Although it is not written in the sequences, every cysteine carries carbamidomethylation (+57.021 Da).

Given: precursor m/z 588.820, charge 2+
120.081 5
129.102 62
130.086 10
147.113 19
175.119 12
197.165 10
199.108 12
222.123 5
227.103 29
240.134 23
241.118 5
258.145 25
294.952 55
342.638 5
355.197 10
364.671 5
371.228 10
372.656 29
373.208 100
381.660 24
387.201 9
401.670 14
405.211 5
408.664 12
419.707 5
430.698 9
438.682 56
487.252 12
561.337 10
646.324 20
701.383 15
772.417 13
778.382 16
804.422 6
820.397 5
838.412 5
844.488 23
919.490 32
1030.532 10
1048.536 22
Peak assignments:
147.113  y1 +K
373.208  y3 +PE
487.252  y4 +N
701.383  y6 +LT
772.417  y7 +A
919.490  y8 +F
1048.536  y9 +E
258.145  b2 +KE
405.211  b3 +F
804.422  b7
1030.532  b9 +PE
129.102  y1-H2O
130.086  y1-NH3
355.197  y3-H2O
240.134  b2-H2O
241.118  b2-NH3
387.201  b3-H2O
199.108  int PE-CO
227.103  int PE
120.081  imm. F
Leading candidate: KEFALTNPEK (confidence 90%)
Formula: C53H85N13O17
Calculated mass: 1175.6186 Da
From protein: Nucleotide exchange factor SIL1 (SIL1, Q9H173)
Stretches of unproven order: L5-T6, P8-E9

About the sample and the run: Biological source: Homo sapiens. Ions fragmented via HCD.